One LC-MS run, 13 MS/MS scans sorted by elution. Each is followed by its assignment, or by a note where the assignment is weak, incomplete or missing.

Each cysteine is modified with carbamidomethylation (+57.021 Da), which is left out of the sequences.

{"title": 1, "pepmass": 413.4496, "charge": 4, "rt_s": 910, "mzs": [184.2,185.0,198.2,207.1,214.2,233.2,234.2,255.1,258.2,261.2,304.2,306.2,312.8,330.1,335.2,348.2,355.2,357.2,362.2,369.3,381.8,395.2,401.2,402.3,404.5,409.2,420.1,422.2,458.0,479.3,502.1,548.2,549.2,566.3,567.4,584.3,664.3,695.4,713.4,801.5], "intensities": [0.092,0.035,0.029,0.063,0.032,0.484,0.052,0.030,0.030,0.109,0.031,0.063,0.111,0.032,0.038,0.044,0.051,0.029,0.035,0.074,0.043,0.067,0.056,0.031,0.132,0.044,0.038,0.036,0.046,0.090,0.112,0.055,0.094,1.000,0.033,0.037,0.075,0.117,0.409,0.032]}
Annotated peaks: 801.5 b_7, 214.2 y_2-H2O, 258.2 a_2
Best hit: WVDGVDEIQYDVGR
Confidence: probable
Chemical formula: C73H107N19O25
Mass error: +0.4 ppm
Backbone bonds with an ion: 1 of 13

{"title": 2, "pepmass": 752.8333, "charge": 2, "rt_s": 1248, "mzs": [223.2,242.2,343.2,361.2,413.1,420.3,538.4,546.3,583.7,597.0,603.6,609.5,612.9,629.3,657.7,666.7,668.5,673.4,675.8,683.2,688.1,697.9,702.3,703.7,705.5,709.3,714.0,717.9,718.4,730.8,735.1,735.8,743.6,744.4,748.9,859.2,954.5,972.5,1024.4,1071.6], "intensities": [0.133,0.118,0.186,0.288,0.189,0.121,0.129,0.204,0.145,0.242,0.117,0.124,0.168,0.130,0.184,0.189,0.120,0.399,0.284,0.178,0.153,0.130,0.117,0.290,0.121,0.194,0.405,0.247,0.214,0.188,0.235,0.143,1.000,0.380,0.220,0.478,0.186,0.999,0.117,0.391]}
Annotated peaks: 413.1 y_3, 629.3 y_5, 744.4 y_6, 859.2 y_7, 972.5 y_8, 1071.6 y_9, 702.3 y_12++, 954.5 y_8-H2O, 743.6 p-H2O++
Best hit: TACTVLDDSEHEK
Confidence: secure
Chemical formula: C60H97N17O26S
Mass error: +0.6 ppm
Backbone bonds with an ion: 7 of 12

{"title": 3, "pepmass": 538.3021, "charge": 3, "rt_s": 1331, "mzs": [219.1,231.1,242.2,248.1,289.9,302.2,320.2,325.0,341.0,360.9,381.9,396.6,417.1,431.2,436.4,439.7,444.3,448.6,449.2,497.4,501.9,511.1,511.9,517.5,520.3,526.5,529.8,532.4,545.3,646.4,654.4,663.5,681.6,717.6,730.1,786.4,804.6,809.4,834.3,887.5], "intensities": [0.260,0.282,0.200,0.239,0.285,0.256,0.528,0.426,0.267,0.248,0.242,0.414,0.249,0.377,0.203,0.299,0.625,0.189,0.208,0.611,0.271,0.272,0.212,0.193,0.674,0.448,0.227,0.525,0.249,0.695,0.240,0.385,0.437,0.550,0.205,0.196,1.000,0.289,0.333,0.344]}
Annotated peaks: 248.1 y_2, 444.3 y_4, 545.3 y_5, 646.4 y_6, 717.6 y_7, 804.6 y_8, 497.4 b_5, 681.6 b_7, 809.4 b_8, 449.2 b_9++, 663.5 b_7-H2O, 396.6 b_4 or b_8-H2O++, 532.4 p-H2O+++
Best hit: KPGLTPSQSATTPVTK
Confidence: secure
Chemical formula: C70H121N19O24
Mass error: +0.8 ppm
Backbone bonds with an ion: 8 of 15

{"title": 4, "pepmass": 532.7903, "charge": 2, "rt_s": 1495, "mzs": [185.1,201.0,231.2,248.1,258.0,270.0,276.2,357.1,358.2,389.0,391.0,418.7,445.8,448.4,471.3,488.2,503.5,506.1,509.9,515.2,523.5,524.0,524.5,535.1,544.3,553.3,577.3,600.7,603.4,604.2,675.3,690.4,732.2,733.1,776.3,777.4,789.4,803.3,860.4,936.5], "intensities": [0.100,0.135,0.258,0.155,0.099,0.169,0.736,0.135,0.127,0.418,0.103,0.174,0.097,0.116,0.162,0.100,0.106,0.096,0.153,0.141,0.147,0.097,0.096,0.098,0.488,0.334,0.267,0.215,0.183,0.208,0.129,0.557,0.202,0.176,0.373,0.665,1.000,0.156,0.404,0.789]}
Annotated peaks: 506.1 y_4, 577.3 y_5, 690.4 y_6, 789.4 y_7, 936.5 y_8, 445.8 b_8++, 471.3 b_4-NH3, 248.1 a_2, 276.2 y_2 or b_2, 524.0 p-H2O++
Best hit: KFVIADDTR
Confidence: secure
Chemical formula: C47H77N13O15
Mass error: -0.2 ppm
Backbone bonds with an ion: 6 of 8

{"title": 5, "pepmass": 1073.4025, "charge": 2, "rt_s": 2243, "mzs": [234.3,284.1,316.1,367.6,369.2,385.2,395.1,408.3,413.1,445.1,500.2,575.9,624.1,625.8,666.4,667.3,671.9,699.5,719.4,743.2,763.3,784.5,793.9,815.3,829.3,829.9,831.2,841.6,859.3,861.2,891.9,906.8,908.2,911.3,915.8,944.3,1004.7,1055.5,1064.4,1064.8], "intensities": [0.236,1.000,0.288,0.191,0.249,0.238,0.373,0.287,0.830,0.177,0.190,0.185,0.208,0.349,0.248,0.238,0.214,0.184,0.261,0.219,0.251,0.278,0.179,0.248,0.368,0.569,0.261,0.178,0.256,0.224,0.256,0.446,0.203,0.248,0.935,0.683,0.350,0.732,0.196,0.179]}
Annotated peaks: 624.1 y_6, 944.3 y_8, 666.4 y_12++, 915.8 y_17++, 316.1 b_3, 413.1 b_4, 815.3 b_8, 395.1 b_4-H2O, 911.3 b_10-H2O, 385.2 a_4, 1064.4 p-H2O++
Best hit: EADPADESGGSWCCSSTDSK
Confidence: probable
Chemical formula: C83H124N24O39S2
Mass error: +0.3 ppm
Backbone bonds with an ion: 5 of 19

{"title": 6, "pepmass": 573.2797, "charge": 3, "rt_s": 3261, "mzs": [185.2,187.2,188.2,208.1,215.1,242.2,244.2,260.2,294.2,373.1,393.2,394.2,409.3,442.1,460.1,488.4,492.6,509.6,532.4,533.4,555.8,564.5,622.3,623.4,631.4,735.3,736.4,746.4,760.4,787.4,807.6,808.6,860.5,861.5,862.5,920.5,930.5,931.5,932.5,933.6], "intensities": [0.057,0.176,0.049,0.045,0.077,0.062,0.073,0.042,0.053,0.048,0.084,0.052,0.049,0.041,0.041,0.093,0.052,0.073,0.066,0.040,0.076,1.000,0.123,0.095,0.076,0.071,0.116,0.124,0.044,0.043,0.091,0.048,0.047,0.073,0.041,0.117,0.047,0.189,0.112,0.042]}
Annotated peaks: 532.4 y_4, 631.4 y_5, 760.4 y_6, 861.5 y_7, 185.2 b_2, 242.2 b_3, 862.5 y_7 13C
Best hit: ALGSEGEAAATEVDLER
Confidence: probable
Chemical formula: C70H116N20O30
Mass error: +0.4 ppm
Backbone bonds with an ion: 6 of 16

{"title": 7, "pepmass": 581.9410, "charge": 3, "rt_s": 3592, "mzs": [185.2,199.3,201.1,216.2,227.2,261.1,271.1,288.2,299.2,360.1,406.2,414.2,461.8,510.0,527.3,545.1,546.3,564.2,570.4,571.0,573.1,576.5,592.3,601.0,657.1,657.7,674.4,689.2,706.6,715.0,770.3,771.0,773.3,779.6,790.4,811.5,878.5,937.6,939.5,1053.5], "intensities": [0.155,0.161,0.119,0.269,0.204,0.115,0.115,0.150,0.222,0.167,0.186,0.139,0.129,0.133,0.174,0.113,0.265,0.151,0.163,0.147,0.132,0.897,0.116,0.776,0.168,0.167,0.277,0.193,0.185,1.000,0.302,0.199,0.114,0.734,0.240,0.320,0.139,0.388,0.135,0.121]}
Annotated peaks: 288.2 y_2, 545.1 y_4, 674.4 y_5, 811.5 y_6, 406.2 y_6++, 939.5 y_7, 1053.5 y_8, 601.0 y_9++, 657.7 y_10++, 715.0 y_11++, 779.6 y_12++, 770.3 y_12-H2O++, 271.1 y_2-NH3 or y_6+++
Best hit: WEDIFNQHEEQLR
Confidence: secure
Chemical formula: C77H110N22O25
Mass error: -0.0 ppm
Backbone bonds with an ion: 10 of 12

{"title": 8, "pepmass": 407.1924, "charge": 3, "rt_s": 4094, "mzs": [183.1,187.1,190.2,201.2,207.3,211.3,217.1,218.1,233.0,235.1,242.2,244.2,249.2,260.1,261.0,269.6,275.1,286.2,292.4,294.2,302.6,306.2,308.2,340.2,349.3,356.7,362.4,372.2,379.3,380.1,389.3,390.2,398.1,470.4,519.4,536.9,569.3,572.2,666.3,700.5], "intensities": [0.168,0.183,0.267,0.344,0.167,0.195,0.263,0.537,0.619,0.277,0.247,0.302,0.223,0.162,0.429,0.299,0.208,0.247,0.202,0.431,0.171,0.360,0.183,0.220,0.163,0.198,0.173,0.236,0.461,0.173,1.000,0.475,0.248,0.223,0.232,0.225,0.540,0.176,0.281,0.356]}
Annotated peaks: 379.3 y_3, 190.2 y_3++, 356.7 b_6++, 260.1 y_2-H2O, 308.2 b_3 or b_5++
Best hit: GHICFPETMK
Confidence: probable
Chemical formula: C53H82N14O15S2
Mass error: +2.3 ppm
Backbone bonds with an ion: 2 of 9

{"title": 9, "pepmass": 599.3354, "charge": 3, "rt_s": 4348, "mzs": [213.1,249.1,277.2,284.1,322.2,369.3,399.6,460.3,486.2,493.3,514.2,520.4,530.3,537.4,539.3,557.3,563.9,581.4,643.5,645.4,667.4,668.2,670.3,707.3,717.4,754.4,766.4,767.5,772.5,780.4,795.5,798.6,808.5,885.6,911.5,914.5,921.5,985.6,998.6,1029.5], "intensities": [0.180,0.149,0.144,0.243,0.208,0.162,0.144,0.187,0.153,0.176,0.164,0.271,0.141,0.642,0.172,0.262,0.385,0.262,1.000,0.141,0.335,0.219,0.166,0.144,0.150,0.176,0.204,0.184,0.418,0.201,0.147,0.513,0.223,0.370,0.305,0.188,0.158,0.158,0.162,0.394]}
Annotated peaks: 643.5 y_6, 322.2 y_6++, 772.5 y_7, 885.6 y_8, 998.6 y_9, 563.9 y_10++, 486.2 b_5, 557.3 b_6, 670.3 b_7, 798.6 b_8, 399.6 b_8++, 911.5 b_9, 754.4 y_7-H2O, 539.3 b_6-H2O
Best hit: TAGQQALQILEPSQALK
Confidence: probable
Chemical formula: C78H134N22O26
Mass error: +0.2 ppm
Backbone bonds with an ion: 7 of 16

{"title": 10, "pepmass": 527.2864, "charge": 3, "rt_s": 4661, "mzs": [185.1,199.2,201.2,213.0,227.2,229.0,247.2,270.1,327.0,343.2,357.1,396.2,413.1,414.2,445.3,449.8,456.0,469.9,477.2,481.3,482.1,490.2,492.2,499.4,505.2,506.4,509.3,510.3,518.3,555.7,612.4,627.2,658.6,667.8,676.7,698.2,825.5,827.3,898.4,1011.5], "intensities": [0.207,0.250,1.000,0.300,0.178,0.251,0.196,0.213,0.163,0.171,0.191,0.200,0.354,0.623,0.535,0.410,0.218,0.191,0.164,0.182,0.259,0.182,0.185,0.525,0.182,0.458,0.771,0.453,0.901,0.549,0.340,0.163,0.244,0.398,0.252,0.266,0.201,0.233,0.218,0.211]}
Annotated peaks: 490.2 y_4, 627.2 y_5, 698.2 y_6, 827.3 y_7, 414.2 y_7++, 898.4 y_8, 449.8 y_8++, 1011.5 y_9, 506.4 y_9++, 555.7 y_10++, 612.4 y_11++, 676.7 y_12++, 229.0 b_2, 357.1 b_3, 477.2 b_9++, 270.1 y_2-H2O, 201.2 a_2
Best hit: DLQLVLAEAHDSLR
Confidence: secure
Chemical formula: C68H114N20O23
Mass error: +0.5 ppm
Backbone bonds with an ion: 9 of 13

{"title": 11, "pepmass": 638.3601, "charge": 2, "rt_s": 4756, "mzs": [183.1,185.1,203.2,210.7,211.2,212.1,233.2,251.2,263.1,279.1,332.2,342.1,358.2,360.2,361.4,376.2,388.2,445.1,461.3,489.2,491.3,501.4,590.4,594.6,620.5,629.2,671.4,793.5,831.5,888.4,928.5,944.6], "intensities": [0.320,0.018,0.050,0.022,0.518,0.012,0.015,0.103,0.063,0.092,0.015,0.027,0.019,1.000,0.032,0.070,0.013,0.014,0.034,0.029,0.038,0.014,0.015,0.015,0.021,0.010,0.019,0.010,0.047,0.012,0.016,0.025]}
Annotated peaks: 501.4 y_4, 831.5 y_7, 944.6 y_8, 185.1 b_2, 332.2 b_3
Best hit: SPFLCGILIQK
Confidence: probable
Chemical formula: C59H98N14O15S
Mass error: -0.0 ppm
Backbone bonds with an ion: 4 of 10

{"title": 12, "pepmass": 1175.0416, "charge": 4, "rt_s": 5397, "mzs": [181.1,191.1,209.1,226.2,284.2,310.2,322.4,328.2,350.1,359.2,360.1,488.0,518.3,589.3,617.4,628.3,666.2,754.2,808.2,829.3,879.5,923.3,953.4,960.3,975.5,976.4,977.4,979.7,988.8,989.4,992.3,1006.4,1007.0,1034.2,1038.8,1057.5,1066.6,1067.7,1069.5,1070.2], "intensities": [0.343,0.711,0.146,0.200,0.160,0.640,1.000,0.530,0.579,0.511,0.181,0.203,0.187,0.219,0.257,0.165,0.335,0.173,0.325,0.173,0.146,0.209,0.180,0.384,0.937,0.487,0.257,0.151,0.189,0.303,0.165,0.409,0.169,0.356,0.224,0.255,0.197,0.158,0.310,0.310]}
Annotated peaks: 359.2 y_3, 666.2 y_5, 975.5 y_8, 350.1 b_2, 960.3 b_8, 360.1 y_3 13C, 976.4 y_8 13C
Best hit: YWPTEPGEYAVHVICDDEDIRDSPFIAHIQPAPPDCFPDK
Confidence: uncertain

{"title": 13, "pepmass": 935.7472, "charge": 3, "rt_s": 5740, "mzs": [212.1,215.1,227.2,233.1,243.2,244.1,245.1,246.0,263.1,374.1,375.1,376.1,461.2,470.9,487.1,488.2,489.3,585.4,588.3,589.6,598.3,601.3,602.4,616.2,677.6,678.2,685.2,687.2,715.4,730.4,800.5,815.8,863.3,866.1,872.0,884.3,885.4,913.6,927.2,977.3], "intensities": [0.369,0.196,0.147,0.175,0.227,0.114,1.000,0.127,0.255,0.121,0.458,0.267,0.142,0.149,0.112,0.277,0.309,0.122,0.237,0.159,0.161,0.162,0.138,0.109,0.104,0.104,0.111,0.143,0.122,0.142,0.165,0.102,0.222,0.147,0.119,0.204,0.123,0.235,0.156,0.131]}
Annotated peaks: 263.1 y_2, 376.1 y_3, 489.3 y_4, 863.3 y_7, 977.3 y_8, 884.3 b_9, 678.2 b_13++, 815.8 b_15++, 487.1 b_6-H2O, 616.2 b_7-H2O, 885.4 b_9 13C
Best hit: GSSEGSESYEEDPYLVVNPNYLLED
Confidence: probable
Chemical formula: C122H177N27O49
Mass error: +0.3 ppm
Backbone bonds with an ion: 8 of 24

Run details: The material is from Mus musculus. Experimental condition: material: oncogene-expressing (E1A, HRas G12V) mouse embryonic fibroblasts; genotype: control shRNA (Renilla); medium: DMEM with 10% FBS. The protease here was trypsin. Spectra were acquired by HCD fragmentation; the instrument was Orbitrap Eclipse. Fragment m/z values are accurate only to about 0.5.